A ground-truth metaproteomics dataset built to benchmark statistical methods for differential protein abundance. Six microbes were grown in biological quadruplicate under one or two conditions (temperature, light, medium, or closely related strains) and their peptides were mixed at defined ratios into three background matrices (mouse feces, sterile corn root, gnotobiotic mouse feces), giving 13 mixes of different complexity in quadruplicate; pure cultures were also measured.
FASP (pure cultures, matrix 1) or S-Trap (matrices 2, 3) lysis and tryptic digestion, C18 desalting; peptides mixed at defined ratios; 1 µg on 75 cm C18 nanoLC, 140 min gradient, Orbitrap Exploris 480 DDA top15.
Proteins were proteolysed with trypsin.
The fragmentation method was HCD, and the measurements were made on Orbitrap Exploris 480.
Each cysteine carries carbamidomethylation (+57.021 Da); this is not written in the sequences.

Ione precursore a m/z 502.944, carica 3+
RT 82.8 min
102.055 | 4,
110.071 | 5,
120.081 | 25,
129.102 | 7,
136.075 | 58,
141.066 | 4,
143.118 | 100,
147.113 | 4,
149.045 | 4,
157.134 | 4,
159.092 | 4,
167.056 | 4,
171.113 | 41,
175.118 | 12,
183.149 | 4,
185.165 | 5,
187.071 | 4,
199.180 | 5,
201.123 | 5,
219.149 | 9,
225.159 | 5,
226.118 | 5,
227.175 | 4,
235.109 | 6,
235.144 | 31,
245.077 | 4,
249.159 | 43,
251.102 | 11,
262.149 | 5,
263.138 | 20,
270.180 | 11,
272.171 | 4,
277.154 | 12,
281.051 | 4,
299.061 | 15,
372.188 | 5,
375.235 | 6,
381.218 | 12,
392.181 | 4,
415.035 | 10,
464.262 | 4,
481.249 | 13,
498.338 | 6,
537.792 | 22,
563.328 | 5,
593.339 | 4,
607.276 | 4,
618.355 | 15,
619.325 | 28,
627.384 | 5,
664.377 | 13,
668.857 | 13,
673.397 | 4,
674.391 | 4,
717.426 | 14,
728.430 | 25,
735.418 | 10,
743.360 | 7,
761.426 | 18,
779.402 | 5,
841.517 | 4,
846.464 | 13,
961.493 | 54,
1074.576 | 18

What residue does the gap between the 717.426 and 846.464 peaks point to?
The gap amounts to 129.038; the matching residue is glutamate (E) at residue mass 129.043.

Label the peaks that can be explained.
175.118 is y_1 +R | 262.149 is y_2 +S | 375.235 is y_3 +I | 618.355 is y_5 +DK | 717.426 is y_6 +V | 846.464 is y_7 +E | 961.493 is y_8 +D | 481.249 is y_8^2 | 1074.576 is y_9 +I | 537.792 is y_9^2 | 619.325 is y_10^2 +Y | 668.857 is y_11^2 +V | 171.113 is b_2 +GI | 270.180 is b_3 +V | 143.118 is a_2 | 201.123 is internal IS | 235.144 is internal VY-28 | 245.077 is internal DE | 249.159 is internal YI-28 | 263.138 is internal VY | 277.154 is internal YI | 392.181 is internal YID | 102.055 is imm E | 136.075 is imm Y

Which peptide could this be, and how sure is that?
GIVYIDEVDKISR [near certain]

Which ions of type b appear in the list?
b2 and b3.

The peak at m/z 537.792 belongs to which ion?
The annotation at m/z 537.792 is y_9^2, which stands for the last 9 residues (IDEVDKISR), charge 2+.

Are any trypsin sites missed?
Yes, 1: after K10.

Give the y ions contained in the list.
y1, y2, y3, y5, y6, y7, y8, y9, y10 and y11.